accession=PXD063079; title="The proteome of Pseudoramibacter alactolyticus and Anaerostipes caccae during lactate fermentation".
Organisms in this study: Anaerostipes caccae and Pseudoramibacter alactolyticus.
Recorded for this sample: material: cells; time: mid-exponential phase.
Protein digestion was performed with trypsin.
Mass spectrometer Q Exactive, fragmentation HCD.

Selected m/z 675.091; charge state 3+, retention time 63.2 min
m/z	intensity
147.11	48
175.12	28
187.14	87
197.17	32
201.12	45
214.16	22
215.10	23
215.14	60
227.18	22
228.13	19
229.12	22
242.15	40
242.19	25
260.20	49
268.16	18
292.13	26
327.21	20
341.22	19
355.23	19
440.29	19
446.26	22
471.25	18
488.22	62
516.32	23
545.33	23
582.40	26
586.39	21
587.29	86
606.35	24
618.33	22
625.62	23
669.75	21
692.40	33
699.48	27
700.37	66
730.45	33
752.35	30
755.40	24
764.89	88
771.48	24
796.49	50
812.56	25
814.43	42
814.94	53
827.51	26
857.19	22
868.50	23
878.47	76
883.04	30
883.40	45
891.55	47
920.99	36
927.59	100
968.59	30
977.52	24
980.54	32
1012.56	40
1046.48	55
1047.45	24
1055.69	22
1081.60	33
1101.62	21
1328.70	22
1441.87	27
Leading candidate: KIQIVVDATKDLLLNVLK (high)
Mods: none
Theoretical neutral mass: 2022.2453 Da
Explained intensity: 29%
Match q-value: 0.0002
Stretches of unproven order: K1-I2, I4-V5, V6-D7, A8-T9, L14-V16
Peak assignments:
147.11	48	y1
175.12	28	n/a
187.14	87	n/a
197.17	32	n/a
201.12	45	n/a
214.16	22	n/a
215.10	23	n/a
215.14	60	n/a
227.18	22	n/a
228.13	19	n/a
229.12	22	n/a
242.15	40	n/a
242.19	25	b2
260.20	49	y2
268.16	18	n/a
292.13	26	n/a
327.21	20	internal LNV
341.22	19	internal QIV
355.23	19	internal IQI
440.29	19	internal QIVV
446.26	22	n/a
471.25	18	n/a
488.22	62	n/a
516.32	23	n/a
545.33	23	n/a
582.40	26	b5
586.39	21	y5
587.29	86	n/a
606.35	24	b11^2
618.33	22	n/a
625.62	23	n/a
669.75	21	n/a
692.40	33	n/a
699.48	27	y6
700.37	66	n/a
730.45	33	n/a
752.35	30	n/a
755.40	24	n/a
764.89	88	n/a
771.48	24	n/a
796.49	50	b7
812.56	25	y7
814.43	42	n/a
814.94	53	n/a
827.51	26	y15^2
857.19	22	n/a
868.50	23	n/a
878.47	76	n/a
883.04	30	y16-NH3^2
883.40	45	n/a
891.55	47	y16^2
920.99	36	n/a
927.59	100	y8
968.59	30	b9
977.52	24	n/a
980.54	32	n/a
1012.56	40	n/a
1046.48	55	n/a
1047.45	24	n/a
1055.69	22	y9
1081.60	33	n/a
1101.62	21	n/a
1328.70	22	n/a
1441.87	27	y13